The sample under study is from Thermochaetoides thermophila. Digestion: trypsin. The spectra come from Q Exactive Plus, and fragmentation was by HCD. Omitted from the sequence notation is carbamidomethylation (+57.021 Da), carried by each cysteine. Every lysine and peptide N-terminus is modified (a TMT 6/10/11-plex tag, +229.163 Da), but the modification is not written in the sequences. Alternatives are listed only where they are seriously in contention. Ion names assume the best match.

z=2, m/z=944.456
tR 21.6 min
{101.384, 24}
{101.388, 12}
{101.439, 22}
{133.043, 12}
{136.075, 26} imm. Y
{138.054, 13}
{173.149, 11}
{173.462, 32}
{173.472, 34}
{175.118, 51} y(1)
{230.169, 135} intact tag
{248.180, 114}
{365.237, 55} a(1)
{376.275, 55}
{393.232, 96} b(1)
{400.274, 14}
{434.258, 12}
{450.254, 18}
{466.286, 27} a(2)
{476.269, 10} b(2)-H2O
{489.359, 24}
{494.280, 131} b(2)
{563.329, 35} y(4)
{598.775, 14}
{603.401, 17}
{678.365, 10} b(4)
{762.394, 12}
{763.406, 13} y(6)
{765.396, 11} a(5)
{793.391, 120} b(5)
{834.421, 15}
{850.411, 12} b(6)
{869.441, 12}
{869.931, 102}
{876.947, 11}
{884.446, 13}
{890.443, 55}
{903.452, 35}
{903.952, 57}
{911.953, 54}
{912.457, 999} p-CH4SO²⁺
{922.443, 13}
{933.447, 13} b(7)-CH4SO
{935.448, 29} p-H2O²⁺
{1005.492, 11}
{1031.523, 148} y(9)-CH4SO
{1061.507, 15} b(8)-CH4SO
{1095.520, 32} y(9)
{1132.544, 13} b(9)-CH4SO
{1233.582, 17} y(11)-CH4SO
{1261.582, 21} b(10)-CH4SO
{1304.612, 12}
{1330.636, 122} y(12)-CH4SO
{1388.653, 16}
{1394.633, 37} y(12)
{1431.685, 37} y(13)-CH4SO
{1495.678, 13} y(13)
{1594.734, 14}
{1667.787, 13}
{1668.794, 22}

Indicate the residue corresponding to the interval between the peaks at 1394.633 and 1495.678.
Spacing 101.045 -> threonine (T), residue mass 101.048.

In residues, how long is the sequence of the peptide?
Residues: 14.

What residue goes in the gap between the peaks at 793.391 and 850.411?
Difference 57.020, in line with glycine (G) (residue mass 57.021).

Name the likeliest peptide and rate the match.
YTPSN[+0.9840]GM[+15.9949]QAEQFLR
How sure: 99%

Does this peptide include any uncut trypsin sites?
Count: 0.

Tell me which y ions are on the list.
y1, y4, y6, y9, y12 and y13.